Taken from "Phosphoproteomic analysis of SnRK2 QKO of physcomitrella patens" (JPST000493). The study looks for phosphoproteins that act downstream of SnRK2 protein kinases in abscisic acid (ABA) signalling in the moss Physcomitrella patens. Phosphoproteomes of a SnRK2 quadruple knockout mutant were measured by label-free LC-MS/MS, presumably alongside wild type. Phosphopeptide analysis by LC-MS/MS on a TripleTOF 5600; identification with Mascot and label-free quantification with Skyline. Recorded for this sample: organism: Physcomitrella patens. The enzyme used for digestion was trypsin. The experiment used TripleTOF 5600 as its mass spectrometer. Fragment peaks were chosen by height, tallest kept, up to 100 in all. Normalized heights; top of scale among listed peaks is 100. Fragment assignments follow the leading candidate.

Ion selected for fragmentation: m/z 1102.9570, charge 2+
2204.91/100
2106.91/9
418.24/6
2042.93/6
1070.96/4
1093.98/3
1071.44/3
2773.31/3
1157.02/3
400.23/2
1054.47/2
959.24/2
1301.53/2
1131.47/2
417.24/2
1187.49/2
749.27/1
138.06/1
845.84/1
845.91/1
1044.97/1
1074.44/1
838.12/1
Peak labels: 2204.91 precursor, 1070.96 precursor-CH4SO 2+, 1131.47 b_9, 417.24 y_3, 749.27 b_6, 845.84 b_14-H3PO4 2+, 1074.44 y_8
Possible identities:
1. M(+15.99)LEDEDRPES(+79.97)FEVDLER (low, 60%)
Neutral mass: 2203.899 Da